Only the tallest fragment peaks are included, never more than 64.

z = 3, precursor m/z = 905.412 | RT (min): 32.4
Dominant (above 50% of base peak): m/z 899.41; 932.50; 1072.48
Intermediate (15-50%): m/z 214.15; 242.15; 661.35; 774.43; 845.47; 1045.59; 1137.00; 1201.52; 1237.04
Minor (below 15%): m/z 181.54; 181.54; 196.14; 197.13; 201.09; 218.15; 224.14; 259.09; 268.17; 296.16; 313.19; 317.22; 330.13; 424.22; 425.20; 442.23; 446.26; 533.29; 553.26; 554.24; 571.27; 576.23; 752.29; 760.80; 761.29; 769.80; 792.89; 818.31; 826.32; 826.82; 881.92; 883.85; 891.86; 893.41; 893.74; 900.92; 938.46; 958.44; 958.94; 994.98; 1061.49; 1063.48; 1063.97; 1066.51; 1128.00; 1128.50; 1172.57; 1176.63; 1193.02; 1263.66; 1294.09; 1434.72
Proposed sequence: QLAEEPMDTDQGNSMLSAIQSEVAK, carrying a sodium ion in place of a proton (+21.982 Da) at an undetermined site (prob. 90%)
Protein match: Isoform 2 of Ubiquitin carboxyl-terminal hydrolase isozyme L5 (UCHL5, Q9Y5K5-2); Protein positions: 241-265; Organism: Homo sapiens
Explained peaks: [(201.09, "int. AE"), (214.15, "a2"), (218.15, "y2"), (224.14, "b2-H2O"), (242.15, "b2"), (259.09, "int. EE"), (296.16, "b3-NH3"), (313.19, "b3"), (317.22, "y3"), (330.13, "int. AEE"), (424.22, "b4-H2O"), (425.20, "b4-NH3"), (442.23, "b4"), (446.26, "y4"), (533.29, "y5"), (553.26, "b5-H2O"), (554.24, "b5-NH3"), (571.27, "b5"), (661.35, "y6"), (774.43, "y7"), (845.47, "y8"), (899.41, "precursor-H2O 3+"), (900.92, "y17 2+"), (932.50, "y9"), (958.44, "y18 2+"), (958.94, "y18 2+ iso1"), (1045.59, "y10"), (1063.48, "y20-H2O 2+"), (1063.97, "y20-NH3 2+"), (1072.48, "y20 2+"), (1128.00, "y21-H2O 2+"), (1128.50, "y21-NH3 2+"), (1137.00, "y21 2+"), (1176.63, "y11"), (1193.02, "y22-NH3 2+"), (1201.52, "y22 2+"), (1237.04, "y23 2+"), (1263.66, "y12"), (1434.72, "y14")]

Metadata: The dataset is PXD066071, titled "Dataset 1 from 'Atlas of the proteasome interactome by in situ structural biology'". Biological source: Homo sapiens. The sample: treatment: in situ SDA crosslinking with UV; fraction: SEC fraction 5. Proteins were proteolysed with trypsin. The peptides were measured on Orbitrap Eclipse.